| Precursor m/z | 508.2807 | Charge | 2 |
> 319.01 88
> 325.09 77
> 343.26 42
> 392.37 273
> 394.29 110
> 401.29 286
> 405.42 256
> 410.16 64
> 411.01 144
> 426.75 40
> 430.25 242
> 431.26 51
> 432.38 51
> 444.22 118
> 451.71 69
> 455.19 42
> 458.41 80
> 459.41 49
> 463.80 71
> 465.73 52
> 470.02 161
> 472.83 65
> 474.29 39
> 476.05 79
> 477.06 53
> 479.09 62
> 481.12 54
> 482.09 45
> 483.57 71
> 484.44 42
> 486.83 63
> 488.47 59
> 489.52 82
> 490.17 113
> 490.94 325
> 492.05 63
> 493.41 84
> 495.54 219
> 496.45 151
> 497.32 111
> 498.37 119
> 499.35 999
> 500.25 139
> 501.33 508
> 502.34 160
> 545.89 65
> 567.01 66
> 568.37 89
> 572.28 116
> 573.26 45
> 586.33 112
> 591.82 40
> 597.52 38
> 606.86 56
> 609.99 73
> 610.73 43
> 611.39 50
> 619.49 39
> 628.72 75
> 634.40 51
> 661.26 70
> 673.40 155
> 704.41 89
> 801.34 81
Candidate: LTQTAAPGTR, 0.99
PTMs: none
Theoretical neutral mass: 1014.5458 Da
Error: +1.0 ppm
Intensity explained: 40%
Cleavages seen: 5 of 9
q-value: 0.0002
Precursor neutral mass: 1014.547 Da
Ion assignments:
> 319.01 88 (?)
> 325.09 77 (?)
> 343.26 42 (b3)
> 392.37 273 (?)
> 394.29 110 (?)
> 401.29 286 (y8^2)
> 405.42 256 (?)
> 410.16 64 (?)
> 411.01 144 (?)
> 426.75 40 (?)
> 430.25 242 (y4)
> 431.26 51 (y4 iso1)
> 432.38 51 (?)
> 444.22 118 (b4)
> 451.71 69 (?)
> 455.19 42 (?)
> 458.41 80 (?)
> 459.41 49 (?)
> 463.80 71 (?)
> 465.73 52 (?)
> 470.02 161 (?)
> 472.83 65 (?)
> 474.29 39 (?)
> 476.05 79 (?)
> 477.06 53 (?)
> 479.09 62 (?)
> 481.12 54 (?)
> 482.09 45 (?)
> 483.57 71 (?)
> 484.44 42 (?)
> 486.83 63 (?)
> 488.47 59 (?)
> 489.52 82 (?)
> 490.17 113 (?)
> 490.94 325 (?)
> 492.05 63 (?)
> 493.41 84 (?)
> 495.54 219 (?)
> 496.45 151 (?)
> 497.32 111 (?)
> 498.37 119 (?)
> 499.35 999 (parent-H2O^2)
> 500.25 139 (?)
> 501.33 508 (y5)
> 502.34 160 (y5 iso1)
> 545.89 65 (?)
> 567.01 66 (?)
> 568.37 89 (b6-H2O)
> 572.28 116 (y6)
> 573.26 45 (y6 iso1)
> 586.33 112 (b6)
> 591.82 40 (?)
> 597.52 38 (?)
> 606.86 56 (?)
> 609.99 73 (?)
> 610.73 43 (?)
> 611.39 50 (?)
> 619.49 39 (?)
> 628.72 75 (?)
> 634.40 51 (?)
> 661.26 70 (?)
> 673.40 155 (y7)
> 704.41 89 (?)
> 801.34 81 (y8)

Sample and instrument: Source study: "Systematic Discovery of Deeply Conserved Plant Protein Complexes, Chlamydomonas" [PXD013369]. Sample: Chlamydomonas reinhardtii. Recorded for this sample: run type: fraction series; strain: UTEX 2337 (cell wall-less); material: whole cells; extract: nuclear extract (CelLytic PN kit); method: size exclusion fractionation (BioSep-SEC-s4000), Orbitrap Fusion; fraction: 14. Protease used: trypsin. The fragment scans are low resolution (about ±0.5 m/z).